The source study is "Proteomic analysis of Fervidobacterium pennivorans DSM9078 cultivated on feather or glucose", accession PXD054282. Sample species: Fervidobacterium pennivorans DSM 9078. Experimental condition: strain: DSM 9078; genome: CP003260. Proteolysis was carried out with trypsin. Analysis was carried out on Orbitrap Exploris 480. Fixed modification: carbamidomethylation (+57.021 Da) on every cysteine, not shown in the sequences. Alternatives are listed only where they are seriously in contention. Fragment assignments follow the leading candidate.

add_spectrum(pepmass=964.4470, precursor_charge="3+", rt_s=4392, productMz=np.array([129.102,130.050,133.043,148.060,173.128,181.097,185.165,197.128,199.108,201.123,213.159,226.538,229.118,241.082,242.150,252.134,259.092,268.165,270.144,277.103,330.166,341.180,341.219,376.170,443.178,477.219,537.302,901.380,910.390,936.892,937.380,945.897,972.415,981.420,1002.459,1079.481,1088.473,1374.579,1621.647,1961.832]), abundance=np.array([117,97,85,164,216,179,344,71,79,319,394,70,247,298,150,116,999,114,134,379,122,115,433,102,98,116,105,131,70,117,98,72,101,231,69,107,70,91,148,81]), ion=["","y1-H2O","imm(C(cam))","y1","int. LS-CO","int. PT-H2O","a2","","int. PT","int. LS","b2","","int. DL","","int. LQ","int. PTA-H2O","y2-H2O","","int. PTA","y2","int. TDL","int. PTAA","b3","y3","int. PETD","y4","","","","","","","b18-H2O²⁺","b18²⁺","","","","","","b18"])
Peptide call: VLQPETDLSCAKDAADSCPTAAITVEE 0.90
PTMs: only the fixed ones | Theoretical neutral mass: 2890.3212 Da | Bonds covered: 7 of 26 | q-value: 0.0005 | Precursor neutral mass: 2890.319 Da | Stretches of unproven order: V1-L2, P4-C18, P19-I23